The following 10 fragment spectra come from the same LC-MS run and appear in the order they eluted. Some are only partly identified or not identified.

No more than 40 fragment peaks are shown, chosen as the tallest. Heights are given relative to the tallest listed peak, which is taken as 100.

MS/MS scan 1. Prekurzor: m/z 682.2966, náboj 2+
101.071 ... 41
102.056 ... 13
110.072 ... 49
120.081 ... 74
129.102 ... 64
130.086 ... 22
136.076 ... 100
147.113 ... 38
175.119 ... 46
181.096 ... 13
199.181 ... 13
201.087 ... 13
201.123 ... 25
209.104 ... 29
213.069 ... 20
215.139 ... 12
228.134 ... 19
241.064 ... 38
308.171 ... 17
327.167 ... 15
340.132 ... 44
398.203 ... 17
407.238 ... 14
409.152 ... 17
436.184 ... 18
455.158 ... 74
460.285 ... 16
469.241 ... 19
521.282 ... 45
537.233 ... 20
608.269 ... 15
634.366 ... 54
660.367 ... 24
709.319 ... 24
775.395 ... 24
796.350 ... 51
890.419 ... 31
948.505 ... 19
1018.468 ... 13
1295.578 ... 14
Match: C(+39.99)PVDLSTATC(+57.02)EK (fair)
Marked peaks: 102.056 (immonium E) | 129.102 (y1-H2O+) | 130.086 (y1-NH3+) | 147.113 (y1+) | 213.069 (a2+) | 241.064 (b2+) | 340.132 (b3+) | 436.184 (y3+) | 455.158 (b4+) | 537.233 (y4+) | 608.269 (y5+) | 709.319 (y6+) | 796.350 (y7+)

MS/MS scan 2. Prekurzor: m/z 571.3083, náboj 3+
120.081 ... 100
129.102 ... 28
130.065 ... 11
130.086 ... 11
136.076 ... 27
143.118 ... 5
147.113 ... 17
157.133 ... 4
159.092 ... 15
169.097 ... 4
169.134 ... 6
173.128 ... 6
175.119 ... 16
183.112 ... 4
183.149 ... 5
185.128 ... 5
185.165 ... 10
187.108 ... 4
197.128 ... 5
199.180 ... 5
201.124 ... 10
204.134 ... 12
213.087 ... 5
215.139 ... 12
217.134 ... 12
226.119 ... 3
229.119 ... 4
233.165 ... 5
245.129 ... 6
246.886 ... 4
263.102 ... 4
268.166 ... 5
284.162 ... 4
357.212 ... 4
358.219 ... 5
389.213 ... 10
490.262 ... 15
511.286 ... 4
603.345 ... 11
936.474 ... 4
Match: QTLSVVFDAFITGQGK selected as M+1 (good)
Calculated monoisotopic mass: 1709.8988 Da; Explained intensity: 61%; Source protein: GPI-anchor transamidase component PIGT (PIGT, Q969N2); Order not shown by the fragments: Q1-F7, D8-F10, G13-Q14
Marked peaks: 120.081 (immonium F) | 129.102 (y1-H2O+) | 130.086 (y1-NH3+) | 147.113 (y1+) | 173.128 (LS-CO internal) | 183.112 (LS-H2O internal) | 187.108 (y2-NH3+) | 197.128 (TL-H2O internal) | 201.124 (LS internal) | 204.134 (y2+) | 213.087 (b2-NH3+) | 215.139 (TL internal) | 263.102 (FD internal) | 389.213 (y4+) | 490.262 (y5+) | 511.286 (b5-H2O+) | 603.345 (y6+) | 936.474 (y9+)

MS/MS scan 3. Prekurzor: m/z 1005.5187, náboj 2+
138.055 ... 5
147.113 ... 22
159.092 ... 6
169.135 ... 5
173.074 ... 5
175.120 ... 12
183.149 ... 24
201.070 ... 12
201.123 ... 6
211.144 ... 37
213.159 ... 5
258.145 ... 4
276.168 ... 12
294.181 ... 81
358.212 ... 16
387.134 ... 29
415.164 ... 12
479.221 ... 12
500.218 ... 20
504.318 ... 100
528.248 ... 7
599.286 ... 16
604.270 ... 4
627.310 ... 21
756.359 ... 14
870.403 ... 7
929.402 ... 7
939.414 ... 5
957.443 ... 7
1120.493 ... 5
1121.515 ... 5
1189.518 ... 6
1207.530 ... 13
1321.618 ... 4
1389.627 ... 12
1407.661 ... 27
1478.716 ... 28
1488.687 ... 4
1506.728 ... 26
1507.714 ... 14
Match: M(+15.99)VAD(-18.01)LVENSYSISVPIFK (good)
Calculated monoisotopic mass: 2009.0180 Da; Mass error: +2.4 ppm; Explained intensity: 63%; Source protein: Vigilin (HDLBP, Q00341); Order not shown by the fragments: M1-D4, I12-V14, P15-I16
Marked peaks: 147.113 (y1+) | 183.149 (PI-CO internal) | 201.123 (SI internal) | 211.144 (PI internal) | 213.159 (LV internal) | 276.168 (y2-H2O+) | 294.181 (y2+) | 358.212 (PIF internal) | 415.164 (b4+) | 504.318 (y4+) | 528.248 (b5+) | 627.310 (b6+) | 756.359 (b7+) | 870.403 (b8+) | 939.414 (b9-H2O+) | 957.443 (b9+) | 1120.493 (b10+) | 1189.518 (b11-H2O+) | 1207.530 (b11+) | 1389.627 (b13-H2O+)

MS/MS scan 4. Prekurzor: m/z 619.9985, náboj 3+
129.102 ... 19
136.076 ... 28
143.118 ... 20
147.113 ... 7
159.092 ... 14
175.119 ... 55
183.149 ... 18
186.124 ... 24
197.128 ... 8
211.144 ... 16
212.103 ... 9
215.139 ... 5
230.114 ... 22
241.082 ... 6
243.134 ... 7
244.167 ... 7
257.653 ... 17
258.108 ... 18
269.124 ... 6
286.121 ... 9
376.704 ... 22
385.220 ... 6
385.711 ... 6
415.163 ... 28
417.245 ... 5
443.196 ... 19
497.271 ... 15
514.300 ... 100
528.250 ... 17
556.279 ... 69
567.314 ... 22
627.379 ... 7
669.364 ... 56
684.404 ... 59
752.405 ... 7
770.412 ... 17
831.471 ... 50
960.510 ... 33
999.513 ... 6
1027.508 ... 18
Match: M(+15.99)ALE(-18.01)LLTQEFGIPIER (good)
Calculated monoisotopic mass: 1856.9706 Da; Mass error: +1.6 ppm; Explained intensity: 73%; Source protein: Alanine--tRNA ligase, cytoplasmic (AARS1, P49588); Order not shown by the fragments: M1-E4, I14-E15
Marked peaks: 175.119 (y1+) | 183.149 (IP-CO internal) | 197.128 (LT-H2O internal) | 211.144 (IP internal) | 212.103 (TQ-H2O internal) | 215.139 (LT internal) | 230.114 (TQ internal) | 243.134 (IE internal) | 257.653 (y4++) | 258.108 (QE internal) | 417.245 (y3+) | 443.196 (b4+) | 497.271 (y4-NH3+) | 514.300 (y4+) | 556.279 (b5+) | 627.379 (y5+) | 669.364 (b6+) | 684.404 (y6+) | 752.405 (b7-H2O+) | 770.412 (b7+) | 831.471 (y7+) | 960.510 (y8+) | 999.513 (a9+) | 1027.508 (b9+)

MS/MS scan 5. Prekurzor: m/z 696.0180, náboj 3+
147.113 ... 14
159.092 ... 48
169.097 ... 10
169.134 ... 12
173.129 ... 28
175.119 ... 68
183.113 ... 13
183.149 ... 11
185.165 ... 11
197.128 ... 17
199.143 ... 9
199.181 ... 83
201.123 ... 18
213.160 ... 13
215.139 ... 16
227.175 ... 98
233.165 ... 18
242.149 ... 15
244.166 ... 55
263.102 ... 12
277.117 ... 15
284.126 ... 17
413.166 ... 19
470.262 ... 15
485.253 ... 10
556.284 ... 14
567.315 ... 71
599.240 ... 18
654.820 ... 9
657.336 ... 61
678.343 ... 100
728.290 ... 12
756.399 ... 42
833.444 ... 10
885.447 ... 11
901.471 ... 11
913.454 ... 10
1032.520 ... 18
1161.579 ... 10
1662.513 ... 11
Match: LLVPGEEWEFEVTAFYR selected as M+1 (firm)
Calculated monoisotopic mass: 2084.0255 Da; Explained intensity: 60%; Source protein: Interferon regulatory factor 3 (IRF3, Q14653); Order not shown by the fragments: V3-W8, F15-Y16
Marked peaks: 159.092 (immonium W) | 169.134 (VP-CO internal) | 173.129 (VT-CO internal) | 175.119 (y1+) | 183.113 (VT-H2O internal) | 185.165 (LV-CO internal) | 197.128 (VP internal) | 199.181 (a2+) | 201.123 (VT internal) | 213.160 (LV internal) | 227.175 (b2+) | 277.117 (EF internal) | 284.126 (PGE internal) | 413.166 (PGEE internal) | 485.253 (y3+) | 556.284 (y4+) | 657.336 (y5+) | 728.290 (PGEEWE internal) | 756.399 (y6+) | 885.447 (y7+) | 1032.520 (y8+) | 1161.579 (y9+)

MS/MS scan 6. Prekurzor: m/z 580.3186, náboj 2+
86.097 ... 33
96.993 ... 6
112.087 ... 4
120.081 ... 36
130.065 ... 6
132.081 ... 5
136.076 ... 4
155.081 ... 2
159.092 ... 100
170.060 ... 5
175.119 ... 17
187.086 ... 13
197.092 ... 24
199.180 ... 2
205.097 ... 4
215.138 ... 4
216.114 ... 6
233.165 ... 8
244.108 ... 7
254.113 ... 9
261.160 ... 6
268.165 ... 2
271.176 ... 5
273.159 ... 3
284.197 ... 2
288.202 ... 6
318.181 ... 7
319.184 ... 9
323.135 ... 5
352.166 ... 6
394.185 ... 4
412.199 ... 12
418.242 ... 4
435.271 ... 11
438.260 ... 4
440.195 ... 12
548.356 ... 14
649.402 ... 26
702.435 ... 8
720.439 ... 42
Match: VN(-17.03)GWATLFLR (fair)
Marked peaks: 86.097 (immonium L/I) | 112.087 (immonium R-NH3) | 120.081 (immonium F) | 159.092 (immonium W) | 175.119 (y1+) | 197.092 (b2+) | 215.138 (TL internal) | 216.114 (GW-CO internal) | 233.165 (LF-CO internal) | 244.108 (GW internal) | 254.113 (b3+) | 261.160 (LF internal) | 271.176 (y2-NH3+) | 288.202 (y2+) | 412.199 (a4+) | 418.242 (y3-NH3+) | 435.271 (y3+) | 440.195 (b4+) | 548.356 (y4+) | 649.402 (y5+) | 702.435 (y6-H2O+) | 720.439 (y6+)

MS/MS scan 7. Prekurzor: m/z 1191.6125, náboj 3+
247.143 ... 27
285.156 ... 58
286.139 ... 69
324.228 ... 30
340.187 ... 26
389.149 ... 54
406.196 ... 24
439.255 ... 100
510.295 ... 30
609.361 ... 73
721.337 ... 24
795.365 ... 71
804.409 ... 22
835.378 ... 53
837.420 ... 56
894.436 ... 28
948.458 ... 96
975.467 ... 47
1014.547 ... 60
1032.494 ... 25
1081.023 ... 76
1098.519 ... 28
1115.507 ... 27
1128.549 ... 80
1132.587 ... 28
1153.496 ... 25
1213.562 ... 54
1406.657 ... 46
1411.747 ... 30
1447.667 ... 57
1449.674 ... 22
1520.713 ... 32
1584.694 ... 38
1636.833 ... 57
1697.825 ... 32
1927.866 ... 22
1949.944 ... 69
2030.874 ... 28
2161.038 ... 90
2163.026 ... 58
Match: GVQPLLDAVLEYLPNPSEVQNYAILNKEDDSK selected as M+1 (fair) or GVQ(+0.98)PLLDAVLEYLPNPSEVQNYAILNKEDDSK (speculative)
Either deamidation, or the instrument picked a heavier isotope.
Source protein: Elongation factor G, mitochondrial (GFM1, Q96RP9)
Marked peaks (first sequence): 285.156 (b3+) | 286.139 (DAV internal) | 324.228 (PLL internal) | 406.196 (LEY internal) | 439.255 (PLLD internal) | 510.295 (PLLDA internal) | 609.361 (PLLDAV internal) | 721.337 (y6+) | 835.378 (y7+) | 948.458 (y8+) | 975.467 (y17++) | 1032.494 (y18++) | 1081.023 (y19++) | 1128.549 (y20-H2O++) | 1132.587 (y10+) | 1520.713 (y13-NH3+) | 1636.833 (y14+) | 1949.944 (y17+) | 2161.038 (y19+)

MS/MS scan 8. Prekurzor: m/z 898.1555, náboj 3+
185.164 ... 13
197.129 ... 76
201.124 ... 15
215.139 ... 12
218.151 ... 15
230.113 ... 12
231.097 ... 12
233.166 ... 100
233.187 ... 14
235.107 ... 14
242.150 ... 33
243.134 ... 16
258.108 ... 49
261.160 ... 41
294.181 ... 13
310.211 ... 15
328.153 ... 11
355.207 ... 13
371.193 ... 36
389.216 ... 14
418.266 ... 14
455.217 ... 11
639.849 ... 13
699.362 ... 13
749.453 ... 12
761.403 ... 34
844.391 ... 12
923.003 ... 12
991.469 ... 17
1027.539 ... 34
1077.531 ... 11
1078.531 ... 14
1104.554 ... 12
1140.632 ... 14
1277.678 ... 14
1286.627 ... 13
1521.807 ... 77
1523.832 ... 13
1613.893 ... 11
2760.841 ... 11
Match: FLQELTEPVIPFHLYDAFISLAK selected as M+1 (good)
Calculated monoisotopic mass: 2690.4360 Da; Explained intensity: 73%; Source protein: GEM-interacting protein (GMIP, Q9P107); Order not shown by the fragments: F1-L2, E4-I10, P11-F12, Y15-D16, A17-I19, S20-L21, A22-K23
Marked peaks: 197.129 (PV internal) | 201.124 (y2-NH3+) | 215.139 (LT internal) | 218.151 (y2+) | 230.113 (QE-CO internal) | 231.097 (TE internal) | 233.166 (a2+) | 242.150 (LQ internal) | 243.134 (EL internal) | 258.108 (QE internal) | 261.160 (b2+) | 310.211 (PVI internal) | 371.193 (LQE internal) | 389.216 (b3+) | 418.266 (y4+) | 749.453 (y7+) | 761.403 (y13++) | 1027.539 (y9+) | 1140.632 (y10+) | 1277.678 (y11+) | 1521.807 (y13+)

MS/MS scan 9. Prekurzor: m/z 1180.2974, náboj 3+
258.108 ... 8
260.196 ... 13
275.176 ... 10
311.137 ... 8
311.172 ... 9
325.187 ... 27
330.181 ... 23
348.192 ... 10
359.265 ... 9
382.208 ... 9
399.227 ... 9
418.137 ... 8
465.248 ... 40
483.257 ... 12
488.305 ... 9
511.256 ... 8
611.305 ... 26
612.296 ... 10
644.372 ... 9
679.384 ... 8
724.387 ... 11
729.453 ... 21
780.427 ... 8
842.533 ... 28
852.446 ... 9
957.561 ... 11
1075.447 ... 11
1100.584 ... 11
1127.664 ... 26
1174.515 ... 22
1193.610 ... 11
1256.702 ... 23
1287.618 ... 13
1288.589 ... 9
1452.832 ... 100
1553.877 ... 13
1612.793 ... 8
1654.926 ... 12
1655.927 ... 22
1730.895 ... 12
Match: FVTYFC(+57.02)EQVLPNLGTLTTPVEGLDIQLEVLK selected as M+2 (good)
Calculated monoisotopic mass: 3535.8524 Da; Explained intensity: 73%; Source protein: Apoptosis inhibitor 5 (API5, Q9BZZ5); Order not shown by the fragments: F1-T3, F5-Q8, P11-L16, P19-V20, G22-L23, Q26-L27, L30-K31
Marked peaks: 258.108 (EQ internal) | 260.196 (y2+) | 311.137 (YF internal) | 325.187 (LPN internal) | 330.181 (b3-H2O+) | 348.192 (b3+) | 359.265 (y3+) | 382.208 (PNLG internal) | 418.137 (C(+57.02)EQ internal) | 483.257 (a4+) | 488.305 (y4+) | 511.256 (b4+) | 611.305 (PVEGLD internal) | 729.453 (y6+) | 842.533 (y7+) | 957.561 (y8+) | 1075.447 (b8+) | 1127.664 (y10+) | 1174.515 (b9+) | 1256.702 (y11+) | 1287.618 (b10+) | 1452.832 (y13+) | 1553.877 (y14+) | 1654.926 (y15+) | 1655.927 (y15+ M+1)

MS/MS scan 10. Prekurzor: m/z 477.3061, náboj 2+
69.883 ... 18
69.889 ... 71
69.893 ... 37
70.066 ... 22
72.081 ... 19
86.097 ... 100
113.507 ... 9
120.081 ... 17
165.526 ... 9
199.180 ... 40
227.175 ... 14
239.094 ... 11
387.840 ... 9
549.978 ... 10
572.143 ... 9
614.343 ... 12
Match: none found

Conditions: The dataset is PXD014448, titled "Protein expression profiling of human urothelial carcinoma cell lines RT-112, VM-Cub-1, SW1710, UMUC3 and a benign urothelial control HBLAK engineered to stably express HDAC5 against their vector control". Organism of origin: Homo sapiens. The study examines how stable lentiviral overexpression of HDAC5 changes the proteome of four urothelial carcinoma cell lines (RT112, VM-Cub-1, SW1710, UM-UC-3), each compared with its vector-only control. A benign immortalized urothelial cell line (HBLAK) with vector only was included as a non-cancerous reference. Peptides were generated by digestion with trypsin. Fragmentation was carried out by HCD, with Q Exactive as the instrument.